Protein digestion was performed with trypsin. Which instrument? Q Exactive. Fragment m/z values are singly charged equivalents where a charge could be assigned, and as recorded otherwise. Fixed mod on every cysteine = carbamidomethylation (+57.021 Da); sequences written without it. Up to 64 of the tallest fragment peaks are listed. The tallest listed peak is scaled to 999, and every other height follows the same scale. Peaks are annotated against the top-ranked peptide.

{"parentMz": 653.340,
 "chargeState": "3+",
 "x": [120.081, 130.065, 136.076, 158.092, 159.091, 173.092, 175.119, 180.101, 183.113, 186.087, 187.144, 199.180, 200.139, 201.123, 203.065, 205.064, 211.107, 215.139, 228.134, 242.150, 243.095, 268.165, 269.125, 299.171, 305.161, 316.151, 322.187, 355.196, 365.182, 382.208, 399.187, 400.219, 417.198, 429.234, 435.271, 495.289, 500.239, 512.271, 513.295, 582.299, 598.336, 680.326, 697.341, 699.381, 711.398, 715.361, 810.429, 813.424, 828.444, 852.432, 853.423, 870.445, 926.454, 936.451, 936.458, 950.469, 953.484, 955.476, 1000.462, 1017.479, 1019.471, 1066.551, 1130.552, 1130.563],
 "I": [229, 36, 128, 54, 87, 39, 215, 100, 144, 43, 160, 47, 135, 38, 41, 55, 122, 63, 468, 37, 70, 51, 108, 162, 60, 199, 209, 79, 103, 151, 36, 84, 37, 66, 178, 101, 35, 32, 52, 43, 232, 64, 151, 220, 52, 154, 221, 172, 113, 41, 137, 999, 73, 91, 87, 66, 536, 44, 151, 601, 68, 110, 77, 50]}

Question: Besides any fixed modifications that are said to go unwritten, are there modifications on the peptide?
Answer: Yes. Modification(s): oxidation on M10.

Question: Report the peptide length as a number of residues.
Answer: Residues: 17.

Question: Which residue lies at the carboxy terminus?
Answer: It is arginine (R).

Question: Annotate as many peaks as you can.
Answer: 120.081: imm F, 136.076: imm Y, 158.092: y1-NH3, 173.092: internal-AT, 175.119: y1, 183.113: internal-IS-H2O, 186.087: internal-NA, 187.144: internal-TI-CO, 200.139: a2, 201.123: internal-IS, 203.065: internal-SD, 205.064: internal-M[Oxidation]G, 211.107: b2-NH3, 215.139: internal-TI, 228.134: b2, 299.171: b3, 305.161: y2-NH3, 316.151: internal-ISD, 322.187: y2, 382.208: b4-H2O, 400.219: b4, 417.198: internal-TISD, 429.234: internal-ISDL, 435.271: y3, 495.289: b5-H2O, 500.239: y8-H2O++, 598.336: y4, 699.381: y5, 715.361: b7, 810.429: b8-H2O, 813.424: y6, 828.444: b8, 852.432: y7-H2O, 853.423: y7-NH3, 870.445: y7, 953.484: y8-CH4SO, 1000.462: y8-NH3, 1017.479: y8, 1130.563: y9

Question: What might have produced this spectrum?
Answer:
1) LNATISDLIM[Oxidation]GNTYIFR, 99%

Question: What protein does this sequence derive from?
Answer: Myosin-binding protein H (mybphb, A6H8Q3), residues 370 to 386.